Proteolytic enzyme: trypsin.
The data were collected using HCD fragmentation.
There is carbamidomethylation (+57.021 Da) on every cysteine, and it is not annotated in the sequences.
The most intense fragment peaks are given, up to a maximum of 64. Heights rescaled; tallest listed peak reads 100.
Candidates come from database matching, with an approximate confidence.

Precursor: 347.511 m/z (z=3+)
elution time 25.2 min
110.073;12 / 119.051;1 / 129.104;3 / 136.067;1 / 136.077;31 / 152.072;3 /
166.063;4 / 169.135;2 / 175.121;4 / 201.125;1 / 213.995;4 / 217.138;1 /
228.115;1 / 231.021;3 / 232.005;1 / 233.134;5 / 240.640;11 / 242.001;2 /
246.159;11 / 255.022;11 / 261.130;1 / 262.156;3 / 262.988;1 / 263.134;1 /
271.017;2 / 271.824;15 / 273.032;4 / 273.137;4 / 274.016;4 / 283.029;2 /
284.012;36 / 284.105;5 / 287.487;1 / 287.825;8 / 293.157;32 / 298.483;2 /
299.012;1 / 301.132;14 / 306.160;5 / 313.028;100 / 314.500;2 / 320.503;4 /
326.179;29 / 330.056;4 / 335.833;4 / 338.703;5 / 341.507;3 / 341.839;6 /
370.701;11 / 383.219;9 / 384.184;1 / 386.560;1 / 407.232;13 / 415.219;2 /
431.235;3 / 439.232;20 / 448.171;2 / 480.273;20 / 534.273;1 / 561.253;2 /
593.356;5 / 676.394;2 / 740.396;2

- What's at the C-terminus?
  R, arginine.

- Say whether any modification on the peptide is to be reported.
  Yes. Modification entry: oxidation on M3.

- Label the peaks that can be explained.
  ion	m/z
y1	175.121
y2	246.159
y3	383.219
y4	480.273
y4^2	240.640
y5	593.356
y6	740.396
y6^2	370.701
y7^2	439.232
y7^3	293.157
b2	301.132
b3	448.171
b4	561.253
y6-CH4SO	676.394
y6-CH4SO^2	338.703
y7-CH4SO^2	407.232
a2	273.137
precursor-CH4SO^3	326.179
precursor-H2O^3	341.507
precursor-NH3^3	341.839
internal PHA	306.160
imm H	110.073
imm Y	136.077

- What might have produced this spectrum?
  YHM[Oxidation]LPHAR (very strong)